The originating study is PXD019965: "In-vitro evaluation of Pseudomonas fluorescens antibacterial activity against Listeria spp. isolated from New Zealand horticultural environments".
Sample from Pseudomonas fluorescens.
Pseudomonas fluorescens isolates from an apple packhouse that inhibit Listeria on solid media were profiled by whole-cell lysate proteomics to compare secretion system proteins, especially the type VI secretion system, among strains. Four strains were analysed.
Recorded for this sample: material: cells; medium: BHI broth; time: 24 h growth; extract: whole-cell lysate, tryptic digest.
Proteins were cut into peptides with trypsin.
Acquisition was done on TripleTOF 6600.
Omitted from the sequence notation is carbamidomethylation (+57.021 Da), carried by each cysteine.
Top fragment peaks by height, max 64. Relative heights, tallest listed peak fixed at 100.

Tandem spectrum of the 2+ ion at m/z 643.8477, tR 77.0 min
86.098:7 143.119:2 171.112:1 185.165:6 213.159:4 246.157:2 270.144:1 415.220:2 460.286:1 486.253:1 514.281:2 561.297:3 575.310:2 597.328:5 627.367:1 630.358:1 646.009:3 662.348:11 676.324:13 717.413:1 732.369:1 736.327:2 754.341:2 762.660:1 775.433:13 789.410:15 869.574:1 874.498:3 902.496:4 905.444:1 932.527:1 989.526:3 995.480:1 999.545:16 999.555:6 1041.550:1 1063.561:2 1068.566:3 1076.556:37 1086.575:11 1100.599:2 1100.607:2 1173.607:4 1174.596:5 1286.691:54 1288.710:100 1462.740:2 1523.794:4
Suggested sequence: ISSPLLDLSDAR
Conf.: very low
Runners-up: ISSPLIDLSDAR [very low]; LSSPLLDLSDAR [very low]
Labelled peaks (best match):
mz,ion
246.16,y2
561.30,y5
676.32,y6
789.41,y7
902.50,y8
999.55,y9
1086.58,y10
1173.61,y11
1041.55,b10
1068.57,y10-H2O
270.14,b3-H2O
1286.69,parent
86.10,Imm-L/I